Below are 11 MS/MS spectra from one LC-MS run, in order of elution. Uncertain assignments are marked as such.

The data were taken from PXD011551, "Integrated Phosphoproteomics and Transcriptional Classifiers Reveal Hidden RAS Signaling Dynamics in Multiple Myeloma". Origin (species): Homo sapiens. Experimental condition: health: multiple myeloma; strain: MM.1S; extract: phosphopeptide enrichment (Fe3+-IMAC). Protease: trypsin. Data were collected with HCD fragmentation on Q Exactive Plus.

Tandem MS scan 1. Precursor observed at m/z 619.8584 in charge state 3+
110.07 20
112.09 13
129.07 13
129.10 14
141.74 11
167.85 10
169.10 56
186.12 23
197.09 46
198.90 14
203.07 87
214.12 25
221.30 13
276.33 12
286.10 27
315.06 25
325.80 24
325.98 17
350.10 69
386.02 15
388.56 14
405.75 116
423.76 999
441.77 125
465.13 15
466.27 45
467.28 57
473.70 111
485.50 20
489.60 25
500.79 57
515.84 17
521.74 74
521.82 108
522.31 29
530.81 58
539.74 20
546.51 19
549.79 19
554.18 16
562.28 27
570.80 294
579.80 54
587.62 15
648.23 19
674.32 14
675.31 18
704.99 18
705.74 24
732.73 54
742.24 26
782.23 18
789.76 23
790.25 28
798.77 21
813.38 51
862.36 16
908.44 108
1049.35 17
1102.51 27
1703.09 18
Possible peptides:
  VNGDDHHEEDM(+15.99)DM(+15.99)S(+79.97)D (confidence 0.90)
Peak identities: 110.07 H immonium; 186.12 a2; 197.09 b2-17; 203.07 y2-98; 214.12 b2; 350.10 y3-98; 465.13 y4-98; 648.23 b11^2; 705.74 b12^2

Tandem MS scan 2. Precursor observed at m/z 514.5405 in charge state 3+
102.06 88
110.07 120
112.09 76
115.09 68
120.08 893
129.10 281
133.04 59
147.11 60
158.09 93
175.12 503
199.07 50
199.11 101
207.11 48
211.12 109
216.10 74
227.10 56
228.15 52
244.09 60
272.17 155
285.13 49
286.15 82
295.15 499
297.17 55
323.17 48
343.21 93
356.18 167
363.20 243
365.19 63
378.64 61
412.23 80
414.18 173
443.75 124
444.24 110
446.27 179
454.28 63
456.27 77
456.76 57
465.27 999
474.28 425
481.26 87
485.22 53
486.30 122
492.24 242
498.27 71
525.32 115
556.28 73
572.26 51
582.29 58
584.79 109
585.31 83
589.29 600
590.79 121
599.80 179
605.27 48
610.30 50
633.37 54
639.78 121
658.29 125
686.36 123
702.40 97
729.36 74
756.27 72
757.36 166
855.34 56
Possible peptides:
  FSS(+79.97)RES(+79.97)VPETSR (confidence 0.70)
  FS(+79.97)S(+79.97)RESVPETSR (confidence 0.15)
  FS(+79.97)SRES(+79.97)VPETSR (confidence 0.15)
Positional isomers that this scan does not fully resolve.
Peak identities (best match): 102.06 E immonium; 112.09 R-17 immonium; 120.08 F immonium; 158.09 y1-17; 175.12 y1; 207.11 a2; 286.15 y5-18^2; 295.15 y5^2; 363.20 y3; 378.64 b6-98^2; 492.24 y4; 572.26 y5-17; 589.29 y5; 605.27 y10-98^2; 756.27 b6-98; 855.34 b7-98

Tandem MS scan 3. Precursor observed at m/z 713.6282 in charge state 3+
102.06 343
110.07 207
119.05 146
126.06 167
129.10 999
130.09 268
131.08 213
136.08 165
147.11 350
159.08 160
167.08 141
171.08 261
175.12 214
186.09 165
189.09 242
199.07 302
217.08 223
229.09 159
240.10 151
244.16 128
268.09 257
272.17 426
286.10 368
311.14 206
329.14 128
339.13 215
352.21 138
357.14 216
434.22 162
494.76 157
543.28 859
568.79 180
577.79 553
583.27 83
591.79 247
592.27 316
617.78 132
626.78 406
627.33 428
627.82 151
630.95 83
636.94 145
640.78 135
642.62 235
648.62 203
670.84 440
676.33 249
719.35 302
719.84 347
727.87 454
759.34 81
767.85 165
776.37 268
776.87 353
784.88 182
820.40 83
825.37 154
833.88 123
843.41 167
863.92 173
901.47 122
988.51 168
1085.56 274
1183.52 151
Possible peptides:
  ESSANNSVS(+79.97)PSES(+79.97)LRASEK (confidence 0.50)
  ESSANNSVS(+79.97)PS(+79.97)ESLRASEK (confidence 0.40)
Positional isomers that this scan does not fully resolve.
Peak identities (best match): 102.06 a1; 129.10 y1-18; 130.09 y1-17; 147.11 y1; 189.09 a2; 199.07 b2-18; 217.08 b2; 286.10 b3-18; 352.21 y6^2; 357.14 b4-18; 434.22 y4; 494.76 y9-98^2; 543.28 y10-98^2; 583.27 y10-18^2; 592.27 y10^2; 626.78 y11-98^2; 719.84 y13-98^2; 833.88 y15-98^2; 901.47 y8-98; 988.51 y9-98; 1085.56 y10-98; 1183.52 y10

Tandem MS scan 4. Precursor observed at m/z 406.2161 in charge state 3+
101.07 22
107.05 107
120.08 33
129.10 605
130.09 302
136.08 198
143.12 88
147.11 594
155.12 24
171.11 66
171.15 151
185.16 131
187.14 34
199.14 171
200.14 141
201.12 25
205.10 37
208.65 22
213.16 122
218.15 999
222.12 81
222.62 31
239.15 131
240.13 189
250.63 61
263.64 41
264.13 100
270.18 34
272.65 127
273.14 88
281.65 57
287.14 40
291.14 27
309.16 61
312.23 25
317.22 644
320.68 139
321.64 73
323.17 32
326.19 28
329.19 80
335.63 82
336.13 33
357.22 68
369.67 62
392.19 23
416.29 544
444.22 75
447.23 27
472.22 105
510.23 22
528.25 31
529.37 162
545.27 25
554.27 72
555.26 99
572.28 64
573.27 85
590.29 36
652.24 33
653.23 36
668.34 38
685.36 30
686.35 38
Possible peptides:
  QKS(+79.97)YTLVVAK (confidence 0.60)
  QKSYT(+79.97)LVVAK (confidence 0.30)
  QKSY(+79.97)TLVVAK (confidence 0.10)
Positional isomers that this scan does not fully resolve.
Peak identities (best match): 101.07 a1; 129.10 y1-18; 130.09 y1-17; 136.08 Y immonium; 143.12 int. VA-28; 147.11 y1; 171.11 int. VA; 171.15 int. VV-28; 185.16 int. LV-28; 199.14 int. VV; 200.14 y2-18; 201.12 y2-17; 208.65 y4^2; 213.16 int. LV; 218.15 y2; 239.15 b2-18; 240.13 b2-17; 270.18 int. VVA; 312.23 int. LVV; 317.22 y3; 326.19 b3-98; 335.63 b5-18^2; 336.13 b5-17^2; 416.29 y4; 529.37 y5; 590.29 b5-98

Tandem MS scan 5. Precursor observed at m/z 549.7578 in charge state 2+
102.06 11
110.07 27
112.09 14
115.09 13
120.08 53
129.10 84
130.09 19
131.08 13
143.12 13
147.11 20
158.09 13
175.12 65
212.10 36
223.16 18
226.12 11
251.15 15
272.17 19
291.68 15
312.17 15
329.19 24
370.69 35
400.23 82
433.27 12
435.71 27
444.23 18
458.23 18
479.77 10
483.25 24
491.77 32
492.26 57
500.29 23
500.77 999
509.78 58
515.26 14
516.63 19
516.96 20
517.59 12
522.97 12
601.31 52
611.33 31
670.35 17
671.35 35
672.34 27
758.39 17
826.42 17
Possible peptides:
  LFS(+79.97)RDAPGR (confidence 0.99)
Peak identities: 112.09 R-17 immonium; 120.08 F immonium; 158.09 y1-17; 175.12 y1; 226.12 int. APG; 312.17 y3-17; 329.19 y3; 370.69 y7-98^2; 400.23 y4; 444.23 y8-98^2; 500.77 prec-98^2; 515.26 y5; 601.31 b5-98; 671.35 y6; 672.34 b6-98; 826.42 b8-98

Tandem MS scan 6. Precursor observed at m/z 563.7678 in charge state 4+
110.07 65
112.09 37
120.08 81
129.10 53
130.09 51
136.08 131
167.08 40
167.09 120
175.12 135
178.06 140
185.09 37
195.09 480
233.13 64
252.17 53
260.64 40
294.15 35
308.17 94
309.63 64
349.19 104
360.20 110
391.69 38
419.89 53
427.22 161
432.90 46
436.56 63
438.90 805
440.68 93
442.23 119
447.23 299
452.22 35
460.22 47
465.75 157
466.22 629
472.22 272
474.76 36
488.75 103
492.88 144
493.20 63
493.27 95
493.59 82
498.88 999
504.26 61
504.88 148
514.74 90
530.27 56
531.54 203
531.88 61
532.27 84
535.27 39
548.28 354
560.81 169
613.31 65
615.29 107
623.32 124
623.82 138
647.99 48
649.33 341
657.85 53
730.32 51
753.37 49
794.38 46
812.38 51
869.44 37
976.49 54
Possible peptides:
  GHLSRPEAQSLS(+79.97)PYTTSANR (confidence 0.90)
  GHLSRPEAQS(+79.97)LSPYTTSANR (confidence 0.05)
Positional isomers that this scan does not fully resolve.
Peak identities (best match): 110.07 H immonium; 112.09 R-17 immonium; 136.08 Y immonium; 167.09 a2; 175.12 y1; 195.09 b2; 308.17 b3; 360.20 y3; 447.23 y4; 488.75 b9^2; 530.27 y5-18; 532.27 b10^2; 548.28 y5; 623.32 b12-98^2; 623.82 b12-98^2 isotope; 649.33 y6; 753.37 b14-98^2; 794.38 y7-18; 812.38 y7; 976.49 b9

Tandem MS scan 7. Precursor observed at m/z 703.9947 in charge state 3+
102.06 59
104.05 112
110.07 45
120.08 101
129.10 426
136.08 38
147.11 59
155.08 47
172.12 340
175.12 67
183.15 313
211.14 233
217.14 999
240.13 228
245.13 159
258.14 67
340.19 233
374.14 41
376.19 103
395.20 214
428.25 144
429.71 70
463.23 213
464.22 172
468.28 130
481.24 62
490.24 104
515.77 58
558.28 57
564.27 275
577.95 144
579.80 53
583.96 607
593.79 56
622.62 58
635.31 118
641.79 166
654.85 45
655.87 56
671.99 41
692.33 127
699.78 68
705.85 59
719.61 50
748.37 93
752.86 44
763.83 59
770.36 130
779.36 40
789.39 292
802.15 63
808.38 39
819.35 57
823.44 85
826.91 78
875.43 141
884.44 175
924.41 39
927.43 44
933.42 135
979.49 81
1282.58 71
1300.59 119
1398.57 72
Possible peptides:
  MIPLEKPGSGGSS(+79.97)PGATSGSGR (confidence 0.90)
  MIPLEKPGSGGS(+79.97)SPGATSGSGR (confidence 0.05)
Positional isomers that this scan does not fully resolve.
Peak identities (best match): 102.06 E immonium; 104.05 M immonium; 155.08 int. PG; 175.12 y1; 183.15 int. IP-28; 211.14 int. IP; 217.14 a2; 240.13 int. EK-18; 245.13 b2; 258.14 int. EK; 340.19 int. PLE; 376.19 y4; 395.20 y9^2; 429.71 y10-98^2; 463.23 y5; 468.28 int. PLEK; 564.27 y6; 622.62 y20^3; 635.31 y7; 692.33 y8; 699.78 y16^2; 763.83 y17^2; 779.36 y18-98^2; 789.39 y9; 819.35 y18-18^2; 884.44 y20-98^2; 924.41 y20-18^2; 933.42 y20^2; 1300.59 y16-98; 1398.57 y16

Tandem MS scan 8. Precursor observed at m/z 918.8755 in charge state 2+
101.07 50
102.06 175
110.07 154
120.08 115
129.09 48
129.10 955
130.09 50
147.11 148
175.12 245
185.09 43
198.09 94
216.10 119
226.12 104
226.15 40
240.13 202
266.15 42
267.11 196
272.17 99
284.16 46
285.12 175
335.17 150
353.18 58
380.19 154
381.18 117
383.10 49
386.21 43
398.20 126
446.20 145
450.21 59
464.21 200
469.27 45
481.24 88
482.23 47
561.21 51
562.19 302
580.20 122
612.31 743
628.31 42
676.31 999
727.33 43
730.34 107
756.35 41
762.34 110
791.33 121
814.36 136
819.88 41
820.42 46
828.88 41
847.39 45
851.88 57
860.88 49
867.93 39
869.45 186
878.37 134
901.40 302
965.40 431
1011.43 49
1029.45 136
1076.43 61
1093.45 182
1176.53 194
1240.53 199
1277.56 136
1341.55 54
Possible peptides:
  QSS(+79.97)LTFQSSDPEQM(+15.99)R (confidence 0.95)
Peak identities: 101.07 a1; 102.06 E immonium; 120.08 F immonium; 175.12 y1; 198.09 b2-18; 216.10 b2; 285.12 b3-98; 383.10 b3; 386.21 y3-64; 398.20 b4-98; 450.21 y3; 464.21 int. TFQS; 580.20 b5-17; 612.31 y5-64; 676.31 y5; 727.33 y6-64; 762.34 y13-98^2; 791.33 y6; 878.37 y7; 901.40 y8-64; 965.40 y8; 1076.43 y9-17; 1093.45 y9; 1176.53 y10-64; 1240.53 y10

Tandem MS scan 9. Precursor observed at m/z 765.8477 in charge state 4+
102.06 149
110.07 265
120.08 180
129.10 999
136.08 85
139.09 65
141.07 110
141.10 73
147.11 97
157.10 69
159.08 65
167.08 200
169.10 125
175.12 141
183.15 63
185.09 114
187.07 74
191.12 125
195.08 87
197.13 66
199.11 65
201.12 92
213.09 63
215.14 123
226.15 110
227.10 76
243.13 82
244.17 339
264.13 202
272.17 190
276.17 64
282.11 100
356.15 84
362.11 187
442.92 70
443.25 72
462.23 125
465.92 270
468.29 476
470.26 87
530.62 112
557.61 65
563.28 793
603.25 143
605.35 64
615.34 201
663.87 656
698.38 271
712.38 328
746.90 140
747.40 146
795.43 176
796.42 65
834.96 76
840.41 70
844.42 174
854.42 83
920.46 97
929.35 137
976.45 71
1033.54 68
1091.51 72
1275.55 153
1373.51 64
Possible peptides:
  AFKPEETS(+79.97)SNSDPPS(+79.97)PPVLNNSHPVPR (confidence 0.25)
  AFKPEETSS(+79.97)NSDPPS(+79.97)PPVLNNSHPVPR (confidence 0.20)
  AFKPEETSSNS(+79.97)DPPS(+79.97)PPVLNNSHPVPR (confidence 0.20)
  AFKPEET(+79.97)SSNSDPPS(+79.97)PPVLNNSHPVPR (confidence 0.20)
Positional isomers that this scan does not fully resolve.
Peak identities (best match): 102.06 E immonium; 110.07 H immonium; 120.08 F immonium; 175.12 y1; 185.09 int. DP-28; 191.12 a2; 197.13 int. PV; 199.11 int. PE-28; 213.09 int. DP; 226.15 int. KP; 227.10 int. PE; 272.17 y2; 276.17 int. FK; 356.15 int. PEE; 362.11 int. PPS(+79.97); 442.92 y12^3; 443.25 y12^3 isotope; 468.29 y4; 563.28 y15^3; 605.35 y5; 615.34 y11^2; 663.87 y12^2; 698.38 y13-98^2; 746.90 y14-98^2; 747.40 y14-98^2 isotope; 795.43 y15-98^2; 844.42 y15^2; 920.46 y8; 1033.54 y9; 1275.55 b12-98; 1373.51 b12

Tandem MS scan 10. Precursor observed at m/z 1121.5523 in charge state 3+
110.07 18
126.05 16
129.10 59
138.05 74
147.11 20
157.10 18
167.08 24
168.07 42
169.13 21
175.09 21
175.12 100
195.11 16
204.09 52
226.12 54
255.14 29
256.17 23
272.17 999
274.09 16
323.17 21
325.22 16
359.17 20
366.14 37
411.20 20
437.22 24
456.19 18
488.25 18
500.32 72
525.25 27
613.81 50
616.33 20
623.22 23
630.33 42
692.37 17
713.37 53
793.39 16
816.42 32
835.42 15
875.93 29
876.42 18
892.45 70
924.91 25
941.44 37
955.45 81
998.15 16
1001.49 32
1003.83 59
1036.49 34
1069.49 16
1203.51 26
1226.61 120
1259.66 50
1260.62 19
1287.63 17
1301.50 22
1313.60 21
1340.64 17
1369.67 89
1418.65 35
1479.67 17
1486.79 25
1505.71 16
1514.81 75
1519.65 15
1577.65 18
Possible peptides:
  VGVPPQNPRPSLNSAPS(+79.97)PFNPQGQSQITDPR (confidence 0.90)
Peak identities: 129.10 a2; 157.10 b2; 175.12 y1; 195.11 int. PP; 226.12 int. PQ; 255.14 y2-17; 256.17 b3; 272.17 y2; 323.17 int. PPQ; 359.17 int. PFN; 411.20 int. PQGQ; 437.22 int. PPQN; 488.25 y4; 613.81 y11^2; 623.22 int. PS(+79.97)PFN; 692.37 b7; 816.42 y7; 875.93 y16-98^2; 924.91 y16^2; 1001.49 y9; 1036.49 y28^3; 1226.61 y11; 1340.64 y12; 1505.71 y27^2; 1514.81 b15

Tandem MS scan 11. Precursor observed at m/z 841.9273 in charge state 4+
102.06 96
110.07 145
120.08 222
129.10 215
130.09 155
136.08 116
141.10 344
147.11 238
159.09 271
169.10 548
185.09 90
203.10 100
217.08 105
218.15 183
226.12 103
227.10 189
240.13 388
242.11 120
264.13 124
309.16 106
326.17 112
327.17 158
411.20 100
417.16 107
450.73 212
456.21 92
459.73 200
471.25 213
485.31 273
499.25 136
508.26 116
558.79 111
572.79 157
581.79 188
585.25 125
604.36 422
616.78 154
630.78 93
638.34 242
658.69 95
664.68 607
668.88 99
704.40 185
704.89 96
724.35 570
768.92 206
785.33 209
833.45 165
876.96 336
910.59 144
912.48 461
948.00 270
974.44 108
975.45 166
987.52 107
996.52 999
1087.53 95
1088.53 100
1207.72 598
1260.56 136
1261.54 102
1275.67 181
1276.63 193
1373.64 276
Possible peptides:
  WQRPSS(+79.97)PPPFLPAASEEAEPAEGLRVPGLAK (confidence 0.80)
  WQRPS(+79.97)SPPPFLPAASEEAEPAEGLRVPGLAK (confidence 0.20)
Positional isomers that this scan does not fully resolve.
Peak identities (best match): 102.06 E immonium; 120.08 F immonium; 129.10 y1-18; 130.09 y1-17; 141.10 int. PA-28; 147.11 y1; 159.09 W immonium; 169.10 int. PA; 185.09 int. PS; 217.08 int. SE; 218.15 y2; 227.10 int. EP; 240.13 int. PAA; 327.17 int. PAAS; 417.16 int. ASEE; 456.21 int. PAASE; 459.73 b8-98^2; 471.25 b3; 485.31 y5; 508.26 b9-98^2; 581.79 b10-98^2; 585.25 int. PAASEE; 604.36 y12^2; 630.78 b10^2; 638.34 b11-98^2; 664.68 y20^3; 668.88 y13^2; 704.40 y14^2; 724.35 b6-98; 768.92 y15^2; 833.45 y16^2; 876.96 y17^2; 910.59 y9; 912.48 y18^2; 948.00 y19^2; 987.52 y20-18^2; 996.52 y20^2; 1207.72 y12; 1260.56 b10; 1275.67 b11-98; 1373.64 b11